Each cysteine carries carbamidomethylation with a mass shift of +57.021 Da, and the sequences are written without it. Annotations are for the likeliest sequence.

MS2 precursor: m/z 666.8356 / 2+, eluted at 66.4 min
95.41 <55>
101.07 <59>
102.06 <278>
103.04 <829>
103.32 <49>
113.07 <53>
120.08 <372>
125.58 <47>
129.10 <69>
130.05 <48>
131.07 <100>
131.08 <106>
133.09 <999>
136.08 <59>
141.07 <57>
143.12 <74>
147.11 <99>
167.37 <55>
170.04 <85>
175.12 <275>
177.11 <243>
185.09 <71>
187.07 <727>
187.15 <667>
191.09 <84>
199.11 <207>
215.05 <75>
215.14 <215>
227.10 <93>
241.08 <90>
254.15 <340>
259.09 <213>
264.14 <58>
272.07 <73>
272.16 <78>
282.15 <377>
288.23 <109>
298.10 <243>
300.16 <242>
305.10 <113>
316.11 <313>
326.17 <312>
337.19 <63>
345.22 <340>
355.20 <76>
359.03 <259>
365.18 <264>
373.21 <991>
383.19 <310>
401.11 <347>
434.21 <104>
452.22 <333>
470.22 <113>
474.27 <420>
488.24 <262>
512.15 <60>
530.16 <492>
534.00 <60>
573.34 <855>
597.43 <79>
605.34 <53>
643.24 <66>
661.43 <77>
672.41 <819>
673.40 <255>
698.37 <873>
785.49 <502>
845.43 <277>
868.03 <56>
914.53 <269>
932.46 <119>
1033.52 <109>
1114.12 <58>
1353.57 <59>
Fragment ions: 147.11 -> y1 +K, 373.21 -> y3 +PE, 698.37 -> y6 +PID, 1033.52 -> y9 +TSF, 199.11 -> b2 +[Formyl]-IG, 300.16 -> b3 +T, 488.24 -> b5 +TS, 845.43 -> b8 +FPI, 129.10 -> y1-H2O, 355.20 -> y3-H2O, 282.15 -> b3-H2O, 383.19 -> b4-H2O, 470.22 -> b5-H2O, 272.16 -> a3, 326.17 -> int. PID, 102.06 -> immonium E, 120.08 -> immonium F
Best candidate: [Formyl]-IGTTSFPIDPEK, 85% / something else, 15%
PTMs: formylation on the N-terminus
Theoretical neutral mass: 1331.6609 Da
Error: -3.2 ppm
Explained intensity: 28%
Backbone bonds with an ion: 7 of 11
From protein: Acetyl-CoA hydrolase (SMACR_09176, A0A8S8ZFY2)
Protein positions: 217-228
Taxon: Sordaria macrospora
Stretches of unproven order: I1-G2, T4-S5, P7-I8, P10-E11

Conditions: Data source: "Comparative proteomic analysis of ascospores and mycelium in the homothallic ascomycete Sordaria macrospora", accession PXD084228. The sample derives from Sordaria macrospora. Mycelium (liquid SWG, 4 days) or ascospores (solid SWG, 9-12 days) ground in liquid nitrogen, lysed; 12% SDS-PAGE lanes cut into 6 slices, in-gel digestion, C18 STAGE tips; nanoLC C18 on Q Exactive HF, data-dependent top-10 HCD. The sample: genotype: wild type; medium: SWG medium. Digestion: trypsin. The measurements used Q Exactive HF as the mass spectrometer and HCD for fragmentation.